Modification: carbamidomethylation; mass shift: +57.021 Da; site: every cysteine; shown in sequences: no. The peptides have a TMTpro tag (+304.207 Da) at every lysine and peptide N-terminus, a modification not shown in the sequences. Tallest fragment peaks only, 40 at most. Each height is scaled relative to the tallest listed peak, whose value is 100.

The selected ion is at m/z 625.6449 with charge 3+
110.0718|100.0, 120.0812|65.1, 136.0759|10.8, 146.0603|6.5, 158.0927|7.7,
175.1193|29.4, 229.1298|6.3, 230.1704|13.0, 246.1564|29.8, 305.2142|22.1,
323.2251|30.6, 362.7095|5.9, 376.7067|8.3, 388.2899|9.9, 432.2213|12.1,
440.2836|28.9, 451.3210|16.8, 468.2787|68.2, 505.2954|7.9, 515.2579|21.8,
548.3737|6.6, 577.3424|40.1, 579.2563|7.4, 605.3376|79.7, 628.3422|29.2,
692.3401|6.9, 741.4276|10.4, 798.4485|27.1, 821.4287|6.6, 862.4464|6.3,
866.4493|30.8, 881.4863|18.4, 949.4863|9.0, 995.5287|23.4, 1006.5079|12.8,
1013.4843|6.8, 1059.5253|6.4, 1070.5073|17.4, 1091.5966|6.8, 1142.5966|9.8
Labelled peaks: 175.1193: y1 +R; 246.1564: y2 +A; 432.2213: y4 +GE; 579.2563: y5 +M(+15.99); 692.3401: y6 +L; 862.4464: y8 +GL; 468.2787: b1 +Y; 605.3376: b2 +H; 376.7067: b3++ +F; 866.4493: b4 +N; 1013.4843: b5 +M(+15.99); 1070.5073: b6 +G; 158.0927: y1-NH3; 229.1298: y2-NH3; 515.2579: y5-CH4SO; 628.3422: y6-CH4SO; 741.4276: y7-CH4SO; 798.4485: y8-CH4SO; 1059.5253: y10-CH4SO; 949.4863: b5-CH4SO; 1006.5079: b6-CH4SO; 440.2836: a1; 577.3424: a2; 110.0718: imm. H; 120.0812: imm. F; 136.0759: imm. Y; 305.2142: cleaved tag
Peptide call: YHFNM(+15.99)GLLM(+15.99)GEAR - high
Formula: C76[13C]7H128N20[15N]2O23S2
Order not shown by the fragments: G10-E11

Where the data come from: Species of origin: Homo sapiens. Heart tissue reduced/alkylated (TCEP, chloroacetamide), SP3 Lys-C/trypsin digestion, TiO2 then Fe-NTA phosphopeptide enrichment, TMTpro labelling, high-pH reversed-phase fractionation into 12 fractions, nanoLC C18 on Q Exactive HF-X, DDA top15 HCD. Digested with trypsin. The instrument was Q Exactive HF-X. Fragments with a clear isotope pattern were recalculated as singly charged ions.